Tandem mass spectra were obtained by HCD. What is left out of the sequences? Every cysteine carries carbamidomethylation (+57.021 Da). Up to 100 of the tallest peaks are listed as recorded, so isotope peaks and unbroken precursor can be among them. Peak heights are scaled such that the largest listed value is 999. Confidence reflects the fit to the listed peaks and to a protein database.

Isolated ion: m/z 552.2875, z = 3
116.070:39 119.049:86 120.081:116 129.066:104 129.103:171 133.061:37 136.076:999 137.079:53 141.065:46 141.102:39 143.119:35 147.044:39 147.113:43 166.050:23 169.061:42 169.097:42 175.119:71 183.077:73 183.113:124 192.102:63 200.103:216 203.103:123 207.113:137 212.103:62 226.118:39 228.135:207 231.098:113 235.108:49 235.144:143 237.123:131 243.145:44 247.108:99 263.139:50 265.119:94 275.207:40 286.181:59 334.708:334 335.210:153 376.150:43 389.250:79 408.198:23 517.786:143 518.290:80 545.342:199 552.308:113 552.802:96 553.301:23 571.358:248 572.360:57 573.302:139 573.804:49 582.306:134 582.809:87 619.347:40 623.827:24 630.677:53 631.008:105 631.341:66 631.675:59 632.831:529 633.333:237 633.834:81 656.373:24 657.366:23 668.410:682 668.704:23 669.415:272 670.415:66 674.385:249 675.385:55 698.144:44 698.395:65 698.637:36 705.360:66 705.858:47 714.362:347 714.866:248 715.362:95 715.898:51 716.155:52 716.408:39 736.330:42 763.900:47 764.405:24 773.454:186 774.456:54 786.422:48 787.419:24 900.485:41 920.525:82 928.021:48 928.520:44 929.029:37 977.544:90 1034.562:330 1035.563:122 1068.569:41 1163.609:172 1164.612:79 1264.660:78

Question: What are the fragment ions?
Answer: y1 = 147.113 | y2 = 275.207 | y3 = 389.250 | y5 = 545.342 | y6 = 674.385 | y7 = 773.454 | y8 = 920.525 | y9 = 977.544 | y10 = 1034.562 | y10(2+) = 517.786 | y11 = 1163.609 | y11(2+) = 582.306 | y12 = 1264.660 | y12(2+) = 632.831 | y13(2+) = 714.362 | y14(2+) = 763.900 | b2 = 129.066 | b3 = 228.135 | y1-18 = 129.103 | y6-18 = 656.373 | y11-18(2+) = 573.302 | y12-18(2+) = 623.827 | y13-18(2+) = 705.360 | int TE-28 = 203.103 | int TE = 231.098 | int VY-28 = 235.144 | int YT-28 = 237.123 | int NK = 243.145 | int YT-18 = 247.108 | int VY = 263.139 | int YT = 265.119 | imm F = 120.081 | imm Y = 136.076 | imm Y M+1 = 137.079 | y10(2+) M+1 = 518.290 | y11-18(2+) M+1 = 573.804 | y11(2+) M+1 = 582.809 | y12(2+) M+1 = 633.333 | y12(2+) M+2 = 633.834 | y6 M+1 = 675.385 | y13-18(2+) M+1 = 705.858 | y13(2+) M+1 = 714.866 | y13(2+) M+2 = 715.362 | y14(2+) M+1 = 764.405 | y7 M+1 = 774.456 | y10 M+1 = 1035.563 | y11 M+1 = 1164.612

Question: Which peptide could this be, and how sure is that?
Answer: GAVYTEGGFVEGVNKK
Confidence: 99%